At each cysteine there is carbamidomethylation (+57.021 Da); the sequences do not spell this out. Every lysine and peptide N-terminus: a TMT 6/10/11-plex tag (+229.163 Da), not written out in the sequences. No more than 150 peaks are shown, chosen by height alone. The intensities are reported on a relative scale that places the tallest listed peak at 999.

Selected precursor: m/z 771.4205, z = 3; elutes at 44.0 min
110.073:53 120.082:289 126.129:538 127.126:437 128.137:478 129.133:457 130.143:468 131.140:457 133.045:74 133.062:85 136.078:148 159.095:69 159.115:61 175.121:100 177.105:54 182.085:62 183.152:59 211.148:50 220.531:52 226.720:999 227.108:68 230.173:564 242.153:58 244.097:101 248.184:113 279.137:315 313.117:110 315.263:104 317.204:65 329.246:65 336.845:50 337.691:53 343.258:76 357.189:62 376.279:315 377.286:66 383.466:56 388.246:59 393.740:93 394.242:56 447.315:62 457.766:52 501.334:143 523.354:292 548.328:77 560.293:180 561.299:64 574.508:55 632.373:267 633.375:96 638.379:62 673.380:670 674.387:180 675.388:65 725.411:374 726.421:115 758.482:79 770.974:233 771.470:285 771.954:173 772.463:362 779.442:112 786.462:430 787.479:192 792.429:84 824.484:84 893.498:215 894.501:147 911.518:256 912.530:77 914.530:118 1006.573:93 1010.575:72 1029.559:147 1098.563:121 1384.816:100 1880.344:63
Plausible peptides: {"SAGDLLQDCLVSVSDFK": "confident"}
Modified residues: only the fixed ones
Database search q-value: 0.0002
Neutral mass: 2311.240 Da
Order taken from the database: G3-D4, C9-L10
Assignments: 120.082 immonium F, 126.129 tag reporter, 127.126 tag reporter, 128.137 tag reporter, 129.133 tag reporter, 130.143 tag reporter, 131.140 tag reporter, 133.045 immonium C(cam), 230.173 intact tag, 242.153 LQ internal, 244.097 QD internal, 317.204 b(1), 376.279 y(1), 377.286 y(1)+i, 388.246 b(2), 523.354 y(2), 560.293 b(4), 561.299 b(4)+i, 638.379 y(3), 673.380 b(5), 674.387 b(5)+i, 675.388 b(5)+2i, 725.411 y(4), 726.421 y(4)+i, 786.462 b(6), 824.484 y(5), 893.498 y(6)-H2O, 894.501 y(6)-H2O+i, 911.518 y(6), 912.530 y(6)+i, 914.530 b(7), 1010.575 y(7), 1029.559 b(8)

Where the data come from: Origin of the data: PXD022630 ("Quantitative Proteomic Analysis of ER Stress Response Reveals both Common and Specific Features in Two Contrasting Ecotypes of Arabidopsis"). Sample species: Arabidopsis thaliana. Digested with trypsin. Instrument: Q Exactive (fragmentation by HCD).